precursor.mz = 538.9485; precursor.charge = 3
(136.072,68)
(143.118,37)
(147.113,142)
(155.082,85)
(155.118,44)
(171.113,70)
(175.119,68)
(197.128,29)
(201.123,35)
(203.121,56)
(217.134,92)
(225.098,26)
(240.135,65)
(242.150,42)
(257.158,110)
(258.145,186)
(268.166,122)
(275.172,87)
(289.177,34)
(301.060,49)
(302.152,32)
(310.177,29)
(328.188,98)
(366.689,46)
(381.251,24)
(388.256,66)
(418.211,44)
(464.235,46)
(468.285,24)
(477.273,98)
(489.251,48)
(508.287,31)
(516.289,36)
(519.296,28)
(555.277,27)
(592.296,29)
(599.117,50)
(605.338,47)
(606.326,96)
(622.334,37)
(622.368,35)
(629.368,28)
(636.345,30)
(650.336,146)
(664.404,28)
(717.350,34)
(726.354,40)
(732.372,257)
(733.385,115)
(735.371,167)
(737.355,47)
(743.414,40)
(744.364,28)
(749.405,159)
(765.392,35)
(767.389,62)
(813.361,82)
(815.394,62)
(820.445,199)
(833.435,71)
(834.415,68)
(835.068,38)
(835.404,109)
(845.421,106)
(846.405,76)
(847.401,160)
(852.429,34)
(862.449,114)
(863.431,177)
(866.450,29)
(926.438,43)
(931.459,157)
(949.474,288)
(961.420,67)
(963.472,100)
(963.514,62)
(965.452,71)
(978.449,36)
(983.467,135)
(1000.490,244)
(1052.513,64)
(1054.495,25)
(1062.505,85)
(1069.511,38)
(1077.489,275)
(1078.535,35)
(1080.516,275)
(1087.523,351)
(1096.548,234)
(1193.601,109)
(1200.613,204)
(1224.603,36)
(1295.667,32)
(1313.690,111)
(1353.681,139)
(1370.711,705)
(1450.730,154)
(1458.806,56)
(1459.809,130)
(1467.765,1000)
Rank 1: FPGLLSHQESMIQK
P(correct): 0.99
Formula: C72H115N19O21S
Calculated mass: 1613.8236 Da
Share of listed intensity explained: 49%
Cleavages seen: 13 of 13
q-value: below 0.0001
Peak labels: 143.118: int GL-28 | 147.113: y1 | 155.082: int PG | 171.113: int GL | 201.123: int LS | 217.134: a2 | 225.098: int SH | 242.150: int IQ | 258.145: y2-17 | 268.166: int PGL | 275.172: y2 | 302.152: b3 | 381.251: int PGLL | 388.256: y3 | 468.285: int PGLLS | 519.296: y4 | 592.296: y10-17(2+) | 605.338: int PGLLSH | 606.326: y5 | 726.354: b13-17(2+) | 735.371: y6 | 845.421: y7-18 | 846.405: y7-17 | 863.431: y7 | 983.467: y8-17 | 1000.490: y8 | 1069.511: y9-18 | 1078.535: b10-18 | 1087.523: y9 | 1096.548: b10 | 1200.613: y10 | 1313.690: y11 | 1353.681: y12-17 | 1370.711: y12 | 1467.765: y13

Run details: Recorded for this sample: organism: Cuerna striata; material: spermatostyles (pooled from several males); extract: SDS-PAGE gel slice, in-gel tryptic digest; fraction: gel slice 4. Digestion enzyme: trypsin. These spectra were measured on Orbitrap Fusion Lumos.